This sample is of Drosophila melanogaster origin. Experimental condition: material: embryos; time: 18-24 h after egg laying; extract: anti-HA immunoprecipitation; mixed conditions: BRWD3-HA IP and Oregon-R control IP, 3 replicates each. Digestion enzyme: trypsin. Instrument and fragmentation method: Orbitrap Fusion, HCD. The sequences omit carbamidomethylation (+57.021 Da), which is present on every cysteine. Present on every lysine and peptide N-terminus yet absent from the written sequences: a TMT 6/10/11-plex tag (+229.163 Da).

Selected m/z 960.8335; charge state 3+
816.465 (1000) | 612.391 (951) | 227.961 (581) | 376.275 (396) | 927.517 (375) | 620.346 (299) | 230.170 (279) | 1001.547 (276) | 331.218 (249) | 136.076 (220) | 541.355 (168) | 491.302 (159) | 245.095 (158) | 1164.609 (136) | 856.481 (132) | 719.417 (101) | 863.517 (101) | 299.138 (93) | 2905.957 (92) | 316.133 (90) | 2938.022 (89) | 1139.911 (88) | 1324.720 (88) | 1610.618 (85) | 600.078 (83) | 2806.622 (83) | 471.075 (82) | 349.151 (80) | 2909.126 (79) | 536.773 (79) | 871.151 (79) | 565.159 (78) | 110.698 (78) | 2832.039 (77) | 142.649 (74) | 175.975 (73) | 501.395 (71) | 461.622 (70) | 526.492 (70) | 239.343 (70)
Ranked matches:
  TPLAPM(ox)APTNTGGVYYGQPVEDK | high
Formula: C123[13C]8H204N28[15N]2O40S; Precursor mass error: +0.2 ppm; Matched intensity: 70%; Cleavages seen: 12 of 22; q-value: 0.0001; Taxon: Drosophila melanogaster; Order taken from the database: P2-L3, P5-M6, P8-Y15, G17-Q18
Fragment assignments: y1 +K (376.275) | y2 +D (491.302) | y3 +E (620.346) | y4 +V (719.417) | y5 +P (816.465) | y7 +GQ (1001.547) | y8 +Y (1164.609) | b1 +T (331.218) | b3 +PL (541.355) | b4 +A (612.391) | b6 +PM(ox) (856.481) | b7 +A (927.517) | b7-CH4SO (863.517) | internal-PM(ox) (245.095) | internal-APM(ox) (316.133) | internal-YGQ (349.151) | imm. Y (136.076) | intact tag (230.170)